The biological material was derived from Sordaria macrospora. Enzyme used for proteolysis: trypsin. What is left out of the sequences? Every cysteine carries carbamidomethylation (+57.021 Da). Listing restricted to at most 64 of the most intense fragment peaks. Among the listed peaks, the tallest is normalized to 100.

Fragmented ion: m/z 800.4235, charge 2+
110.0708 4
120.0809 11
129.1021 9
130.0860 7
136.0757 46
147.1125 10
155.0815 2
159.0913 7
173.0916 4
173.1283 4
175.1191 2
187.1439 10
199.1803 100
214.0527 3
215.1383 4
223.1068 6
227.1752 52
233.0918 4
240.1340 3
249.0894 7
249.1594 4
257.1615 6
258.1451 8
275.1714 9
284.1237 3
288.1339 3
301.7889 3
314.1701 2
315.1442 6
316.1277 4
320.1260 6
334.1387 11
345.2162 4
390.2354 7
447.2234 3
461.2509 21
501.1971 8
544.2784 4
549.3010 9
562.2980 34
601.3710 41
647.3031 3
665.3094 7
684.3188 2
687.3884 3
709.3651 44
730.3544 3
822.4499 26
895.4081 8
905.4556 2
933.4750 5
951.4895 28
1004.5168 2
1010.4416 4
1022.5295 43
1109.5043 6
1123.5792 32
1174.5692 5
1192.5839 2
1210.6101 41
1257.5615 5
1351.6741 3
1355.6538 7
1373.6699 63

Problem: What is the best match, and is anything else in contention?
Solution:
1. LIYSTAEIFTWQK	confident

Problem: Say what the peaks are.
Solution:
- a2, 199.1803
- y11, 1373.6699
- b2, 227.1752
- immonium Y, 136.0757
- y5, 709.3651
- y8, 1022.5295
- y10, 1210.6101
- y4, 562.2980
- y9, 1123.5792
- y7, 951.4895
- y6, 822.4499
- y3, 461.2509
- immonium F, 120.0809
- y1, 147.1125
- y2, 275.1714
- y1-H2O, 129.1021
- y2-NH3, 258.1451
- y1-NH3, 130.0860
- immonium W, 159.0913
- y11-H2O, 1355.6538
- b3, 390.2354
- y2-H2O, 257.1615
- internal-WQ, 315.1442
- y7-H2O, 933.4750
- internal-TA, 173.0916
- internal-TW, 288.1339
- y8-H2O, 1004.5168
- internal-TA-H2O, 155.0815
- internal-AEI, 314.1701
Probably mixed in: TIQFVDWCPTGFK, 2+, precursor 799.89. Ions: b2 215.1383, y5 549.3010, y7 895.4081, y8 1010.4416, y9 1109.5043